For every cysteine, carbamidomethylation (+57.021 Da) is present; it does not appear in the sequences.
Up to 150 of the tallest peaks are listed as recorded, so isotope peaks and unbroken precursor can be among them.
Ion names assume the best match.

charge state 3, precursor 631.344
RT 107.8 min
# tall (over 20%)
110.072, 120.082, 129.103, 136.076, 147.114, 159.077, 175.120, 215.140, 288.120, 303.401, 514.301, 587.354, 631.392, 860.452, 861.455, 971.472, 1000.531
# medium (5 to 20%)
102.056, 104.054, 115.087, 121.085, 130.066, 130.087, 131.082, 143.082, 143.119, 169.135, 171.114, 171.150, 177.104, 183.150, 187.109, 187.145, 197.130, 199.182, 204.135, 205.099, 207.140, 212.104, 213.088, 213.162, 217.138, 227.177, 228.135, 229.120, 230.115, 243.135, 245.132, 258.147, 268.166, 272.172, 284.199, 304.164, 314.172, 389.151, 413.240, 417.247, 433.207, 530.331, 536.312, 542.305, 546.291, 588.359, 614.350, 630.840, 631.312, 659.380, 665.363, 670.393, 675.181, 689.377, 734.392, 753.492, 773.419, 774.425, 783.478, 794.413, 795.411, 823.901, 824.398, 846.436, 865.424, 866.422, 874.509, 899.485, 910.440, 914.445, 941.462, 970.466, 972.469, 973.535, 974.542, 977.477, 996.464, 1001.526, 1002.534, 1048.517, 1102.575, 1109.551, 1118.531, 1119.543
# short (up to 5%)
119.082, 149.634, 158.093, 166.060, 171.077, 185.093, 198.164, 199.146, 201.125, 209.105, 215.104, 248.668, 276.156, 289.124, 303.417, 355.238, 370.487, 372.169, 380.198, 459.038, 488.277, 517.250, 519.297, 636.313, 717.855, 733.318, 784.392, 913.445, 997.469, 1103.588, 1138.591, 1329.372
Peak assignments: y1 = 147.114, y2 = 204.135, y4 = 417.247, y5 = 514.301, y7 = 670.393, y8 = 783.478, b2 = 230.115, b8 = 865.424, b9 = 996.464, b10 = 1109.551, y1-H2O = 129.103, y1-NH3 = 130.087, y2-NH3 = 187.109, b2-H2O = 212.104, b2-NH3 = 213.088, imm. E = 102.056, imm. M = 104.054, imm. H = 110.072, b8 isotope = 866.422, b9 isotope = 997.469
Match: TQAAEHNLMIIGVPNVGK (99%)
Modifications: none | Monoisotopic mass: 1890.9986 Da | Cleavages seen: 9 of 17 | Protein's organism: Drosophila melanogaster

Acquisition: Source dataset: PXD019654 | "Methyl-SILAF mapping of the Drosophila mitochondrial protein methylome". Sample species: Drosophila melanogaster. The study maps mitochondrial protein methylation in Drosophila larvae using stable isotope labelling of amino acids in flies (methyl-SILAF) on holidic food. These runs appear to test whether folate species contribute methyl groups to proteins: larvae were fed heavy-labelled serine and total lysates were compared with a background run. The digesting enzyme was trypsin. The data were collected using HCD fragmentation.